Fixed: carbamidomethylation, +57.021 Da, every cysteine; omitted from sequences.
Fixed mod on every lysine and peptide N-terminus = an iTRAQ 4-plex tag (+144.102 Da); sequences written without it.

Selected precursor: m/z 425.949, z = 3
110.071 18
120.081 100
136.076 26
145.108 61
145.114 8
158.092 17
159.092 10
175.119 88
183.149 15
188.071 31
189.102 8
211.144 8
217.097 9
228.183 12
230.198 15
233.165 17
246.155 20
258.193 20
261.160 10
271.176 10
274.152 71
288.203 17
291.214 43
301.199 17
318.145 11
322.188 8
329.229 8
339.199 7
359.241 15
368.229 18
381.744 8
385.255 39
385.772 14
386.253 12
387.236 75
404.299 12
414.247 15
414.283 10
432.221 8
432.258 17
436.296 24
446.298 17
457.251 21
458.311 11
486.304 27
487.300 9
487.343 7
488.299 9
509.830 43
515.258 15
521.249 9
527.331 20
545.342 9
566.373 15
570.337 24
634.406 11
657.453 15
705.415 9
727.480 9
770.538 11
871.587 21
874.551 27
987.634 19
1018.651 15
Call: IFTLKPLR
Assignment confidence: very high, 99%
Molecular formula: C56[13C]6H106N14[15N]2O12; Calculated mass: 1274.8318 Da; Matched intensity: 45%; Bonds covered: 7 of 7; From protein: Nucleoporin SEH1 (Seh1l, Q8R2U0); Organism: Mus musculus; Order not shown by the fragments: none
Peak labels: {"120.081": "imm(F)", "145.108": "whole tag", "158.092": "y1-NH3", "175.119": "y1", "183.149": "internal-PL-CO", "211.144": "internal-PL", "230.198": "a1", "258.193": "b1", "271.176": "y2-NH3", "288.203": "y2", "329.229": "y4(2+)", "368.229": "y3-NH3", "385.255": "y3", "385.772": "y5(2+)", "436.296": "y6(2+)", "446.298": "b5(2+)", "488.299": "b3-H2O", "509.830": "y7(2+)", "634.406": "internal-FTLK", "657.453": "y4", "770.538": "y5", "871.587": "y6", "1018.651": "y7"}

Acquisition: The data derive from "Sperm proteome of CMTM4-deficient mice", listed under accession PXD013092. Organism of origin: Mus musculus. Conditions of this sample: material: sperm; itraq mix: Cmtm4 knockout and wild type. Proteins were proteolysed with trypsin. The measurements were made on Q Exactive.